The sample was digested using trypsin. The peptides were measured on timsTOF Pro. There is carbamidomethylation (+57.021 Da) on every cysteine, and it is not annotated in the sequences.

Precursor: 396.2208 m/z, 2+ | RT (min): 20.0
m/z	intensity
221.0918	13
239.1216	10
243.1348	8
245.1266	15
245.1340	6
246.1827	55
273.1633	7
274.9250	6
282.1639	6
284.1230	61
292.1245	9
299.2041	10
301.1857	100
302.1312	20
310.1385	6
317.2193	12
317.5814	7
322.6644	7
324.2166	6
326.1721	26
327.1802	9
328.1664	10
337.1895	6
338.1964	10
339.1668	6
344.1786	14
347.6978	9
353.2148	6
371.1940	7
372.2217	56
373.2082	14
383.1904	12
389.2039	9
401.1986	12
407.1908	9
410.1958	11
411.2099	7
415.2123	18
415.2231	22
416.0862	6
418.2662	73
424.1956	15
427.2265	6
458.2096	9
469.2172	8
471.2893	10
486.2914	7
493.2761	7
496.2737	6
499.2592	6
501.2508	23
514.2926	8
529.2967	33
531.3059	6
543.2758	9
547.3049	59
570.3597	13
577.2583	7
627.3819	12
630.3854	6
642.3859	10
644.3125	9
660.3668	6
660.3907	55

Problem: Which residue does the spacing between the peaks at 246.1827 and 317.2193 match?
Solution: A difference of 71.0366 is observed; it matches alanine (A), residue mass 71.0371.

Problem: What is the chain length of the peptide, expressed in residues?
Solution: 7 residues in total.

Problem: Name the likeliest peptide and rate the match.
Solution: {"MIETAVK": "99%"}

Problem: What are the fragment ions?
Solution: 246.1827 [y2]; 317.2193 [y3]; 418.2662 [y4]; 547.3049 [y5]; 660.3907 [y6]; 245.1340 [b2]; 529.2967 [y5-H2O]; 642.3859 [y6-H2O]

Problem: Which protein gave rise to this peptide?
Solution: 2-dehydro-3-deoxygluconokinase (CCNA_01563, A0A0H3C7R2), residues 252 to 258.